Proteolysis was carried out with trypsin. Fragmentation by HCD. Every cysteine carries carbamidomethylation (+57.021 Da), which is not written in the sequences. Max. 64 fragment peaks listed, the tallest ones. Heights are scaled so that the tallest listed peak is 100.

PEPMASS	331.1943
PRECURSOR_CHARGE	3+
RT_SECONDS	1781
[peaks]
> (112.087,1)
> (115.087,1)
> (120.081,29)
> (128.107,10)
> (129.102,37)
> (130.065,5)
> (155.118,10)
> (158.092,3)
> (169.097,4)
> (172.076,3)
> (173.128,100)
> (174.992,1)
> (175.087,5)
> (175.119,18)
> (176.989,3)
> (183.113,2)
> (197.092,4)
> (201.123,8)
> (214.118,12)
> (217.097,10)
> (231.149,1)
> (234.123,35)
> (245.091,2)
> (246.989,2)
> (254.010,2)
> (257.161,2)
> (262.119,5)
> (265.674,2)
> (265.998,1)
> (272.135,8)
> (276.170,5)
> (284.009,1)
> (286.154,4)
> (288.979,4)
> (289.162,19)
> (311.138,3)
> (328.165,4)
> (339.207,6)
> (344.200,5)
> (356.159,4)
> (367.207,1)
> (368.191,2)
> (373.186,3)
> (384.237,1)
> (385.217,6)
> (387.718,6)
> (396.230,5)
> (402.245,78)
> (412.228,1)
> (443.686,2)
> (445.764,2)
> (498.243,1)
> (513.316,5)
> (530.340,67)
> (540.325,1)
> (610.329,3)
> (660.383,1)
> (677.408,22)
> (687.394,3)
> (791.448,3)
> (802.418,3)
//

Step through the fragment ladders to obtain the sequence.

The precursor at m/z 331.1943 with charge 3+ has a neutral mass of 990.561 Da.

The y series goes from the C-terminus, and its starting value is water plus a proton (19.018):
y1 175.119: +156.101 = R
y2 289.162: +114.043 = N
y3 402.245: +113.083 = L/I
y4 530.340: +128.095 = K
y5 677.408: +147.068 = F
y6 791.448: +114.040 = N
Last y ion to whole peptide (MH+): 200.12 = a mass that would fit L/I + S, or T + V

Partial sequence: <gap 200.12>NFKLNR. Leu and Ile weigh the same, so both are written L.

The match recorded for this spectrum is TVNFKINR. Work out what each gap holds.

200.12 Da is TV, whose residues add up to 200.116.
Calculated mass 990.561 Da; observed 990.561 Da.

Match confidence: almost certain
Assigned peaks:
175.119,y1 +R
289.162,y2 +N
402.245,y3 +I
530.340,y4 +K
265.674,y4²⁺
677.408,y5 +F
339.207,y5²⁺
791.448,y6 +N
396.230,y6²⁺
445.764,y7²⁺ +V
201.123,b2 +TV
158.092,y1-NH3
272.135,y2-NH3
384.237,y3-H2O
385.217,y3-NH3
513.316,y4-NH3
257.161,y4-NH3²⁺
660.383,y5-NH3
387.718,y6-NH3²⁺
183.113,b2-H2O
173.128,a2
214.118,VN internal
234.123,NF-CO internal
262.119,NF internal
276.170,FK internal
112.087,immonium R-NH3
120.081,immonium F